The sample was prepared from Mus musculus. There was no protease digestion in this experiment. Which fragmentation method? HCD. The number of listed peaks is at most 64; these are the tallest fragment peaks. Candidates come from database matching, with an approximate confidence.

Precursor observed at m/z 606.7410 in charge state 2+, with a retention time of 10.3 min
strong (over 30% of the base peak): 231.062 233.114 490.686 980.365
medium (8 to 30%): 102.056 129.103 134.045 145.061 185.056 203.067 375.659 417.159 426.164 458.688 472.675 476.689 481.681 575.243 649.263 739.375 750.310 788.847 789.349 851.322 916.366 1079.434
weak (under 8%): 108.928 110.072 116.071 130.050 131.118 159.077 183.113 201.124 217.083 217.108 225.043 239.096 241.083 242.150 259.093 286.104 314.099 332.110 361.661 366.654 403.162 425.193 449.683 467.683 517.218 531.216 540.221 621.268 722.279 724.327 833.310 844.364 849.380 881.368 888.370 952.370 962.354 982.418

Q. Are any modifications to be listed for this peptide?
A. Yes, report oxidation on M6.

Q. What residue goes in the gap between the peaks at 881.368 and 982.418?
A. Subtraction gives 101.050, which matches the residue mass of threonine (T) (101.048).

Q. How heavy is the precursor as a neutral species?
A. Evaluating 2 × (m/z − 1.00728) gives 1211.467 Da.

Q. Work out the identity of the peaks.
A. 134.05 is y1 +D, 233.11 is y2 +V, 881.37 is y7, 982.42 is y8 +T, 231.06 is b2 +DD, 332.11 is b3 +T, 575.24 is b5 +SR, 722.28 is b6 +M(ox), 851.32 is b7 +E, 426.16 is b7²⁺, 980.37 is b8 +E, 490.69 is b8²⁺, 1079.43 is b9 +V, 540.22 is b9²⁺, 314.10 is b3-H2O, 833.31 is b7-H2O, 417.16 is b7-H2O²⁺, 916.37 is b8-CH4SO, 962.35 is b8-H2O, 481.68 is b8-H2O²⁺, 531.22 is b9-H2O²⁺, 203.07 is a2, 952.37 is a8, 217.08 is internal-DT, 241.08 is internal-EE-H2O, 259.09 is internal-EE, 102.06 is immonium E

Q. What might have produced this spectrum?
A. DDTSRM(ox)EEVD
Match confidence: 0.99

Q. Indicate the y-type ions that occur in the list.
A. y1, y2, y7 and y8.

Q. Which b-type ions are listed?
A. b2, b3, b5, b6, b7, b8 and b9.

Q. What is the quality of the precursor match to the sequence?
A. By calculation the m/z is 606.7379, which means an error of +5.1 ppm.